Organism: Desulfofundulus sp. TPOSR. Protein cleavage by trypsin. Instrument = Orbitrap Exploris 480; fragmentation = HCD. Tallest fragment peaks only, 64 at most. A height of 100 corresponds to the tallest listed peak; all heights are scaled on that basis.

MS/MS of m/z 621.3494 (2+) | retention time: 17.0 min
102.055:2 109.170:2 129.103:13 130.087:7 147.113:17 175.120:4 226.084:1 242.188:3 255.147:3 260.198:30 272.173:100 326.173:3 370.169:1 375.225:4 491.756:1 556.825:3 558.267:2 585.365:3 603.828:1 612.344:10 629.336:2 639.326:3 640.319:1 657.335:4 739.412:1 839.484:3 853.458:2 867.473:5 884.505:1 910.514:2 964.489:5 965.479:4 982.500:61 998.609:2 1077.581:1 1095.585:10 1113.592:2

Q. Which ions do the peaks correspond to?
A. y1 +K (147.113); y2 +L (260.198); y3 +D (375.225); y5 +PI (585.365); y9 (998.609); y10²⁺ +N (556.825); b5 (558.267); b6 +V (657.335); b8 +PI (867.473); b9 +D (982.500); b9²⁺ (491.756); b10 +L (1095.585); y1-H2O (129.103); y1-NH3 (130.087); y2-H2O (242.188); b2-H2O (226.084); b6-H2O (639.326); b9-H2O (964.489); b9-NH3 (965.479); b10-H2O (1077.581); a1 (102.055); a6 (629.336); precursor-H2O²⁺ (612.344); internal PID (326.173)

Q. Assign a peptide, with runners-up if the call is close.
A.
1) ENGTRVPIDLK: 99%

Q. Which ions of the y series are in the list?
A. y1, y2, y3, y5, y9 and y10.

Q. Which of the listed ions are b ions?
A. b5, b6, b8, b9 and b10.